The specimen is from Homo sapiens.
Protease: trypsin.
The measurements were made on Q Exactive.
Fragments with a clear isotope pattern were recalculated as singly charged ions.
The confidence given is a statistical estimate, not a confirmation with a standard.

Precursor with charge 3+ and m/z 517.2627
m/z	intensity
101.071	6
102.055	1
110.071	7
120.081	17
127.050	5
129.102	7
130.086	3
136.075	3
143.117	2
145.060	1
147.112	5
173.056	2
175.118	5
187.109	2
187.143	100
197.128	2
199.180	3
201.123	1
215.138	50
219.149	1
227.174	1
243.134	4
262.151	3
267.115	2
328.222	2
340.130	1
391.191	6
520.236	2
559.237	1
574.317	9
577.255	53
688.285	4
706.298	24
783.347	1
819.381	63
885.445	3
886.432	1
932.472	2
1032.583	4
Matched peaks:
147.112 y1 +K
574.317 y10++
559.237 b6
706.298 b7 +F
819.381 b8 +L
932.472 b9 +L
129.102 y1-H2O
130.086 y1-NH3
243.134 y4-H2O++
688.285 b7-H2O
102.055 a1
120.081 Imm-F
First choice: EGDTVGFLLDLNEK (confidence 90%)
Molecular formula: C68H108N16O25
Calculated monoisotopic mass: 1548.7672 Da
Mass error: -0.6 ppm
Bonds covered: 6 of 13
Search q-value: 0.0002
Species: Homo sapiens
Precursor neutral mass: 1548.766 Da